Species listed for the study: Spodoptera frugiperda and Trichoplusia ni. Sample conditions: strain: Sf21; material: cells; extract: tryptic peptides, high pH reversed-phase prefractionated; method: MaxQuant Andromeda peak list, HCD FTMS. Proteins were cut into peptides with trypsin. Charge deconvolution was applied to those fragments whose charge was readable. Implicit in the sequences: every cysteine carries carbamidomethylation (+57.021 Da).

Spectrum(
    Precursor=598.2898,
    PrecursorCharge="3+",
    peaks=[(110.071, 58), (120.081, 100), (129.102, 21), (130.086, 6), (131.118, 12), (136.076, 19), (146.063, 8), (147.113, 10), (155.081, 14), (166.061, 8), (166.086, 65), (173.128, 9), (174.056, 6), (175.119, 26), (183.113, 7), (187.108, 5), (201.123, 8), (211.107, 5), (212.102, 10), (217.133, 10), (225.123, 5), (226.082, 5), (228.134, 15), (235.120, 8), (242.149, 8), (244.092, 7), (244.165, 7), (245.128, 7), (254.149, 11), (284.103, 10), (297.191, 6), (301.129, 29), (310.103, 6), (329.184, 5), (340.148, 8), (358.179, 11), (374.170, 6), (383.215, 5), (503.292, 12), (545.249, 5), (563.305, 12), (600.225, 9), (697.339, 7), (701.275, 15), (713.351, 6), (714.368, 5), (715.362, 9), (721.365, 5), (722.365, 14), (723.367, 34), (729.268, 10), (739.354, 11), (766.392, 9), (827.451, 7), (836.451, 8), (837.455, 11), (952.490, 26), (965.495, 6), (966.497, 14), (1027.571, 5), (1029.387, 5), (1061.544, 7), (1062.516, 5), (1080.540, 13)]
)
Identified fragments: 175.119 -> y1; 383.215 -> y3; 714.368 -> y5; 827.451 -> y6; 1027.571 -> y8; 739.354 -> y12^2; 201.123 -> b2; 697.339 -> y5-NH3; 183.113 -> b2-H2O; 173.128 -> a2; 110.071 -> Imm-H
Candidates: {"ISDM[+15.9949]SSESLIW[+31.9898]LAHR": "75%"}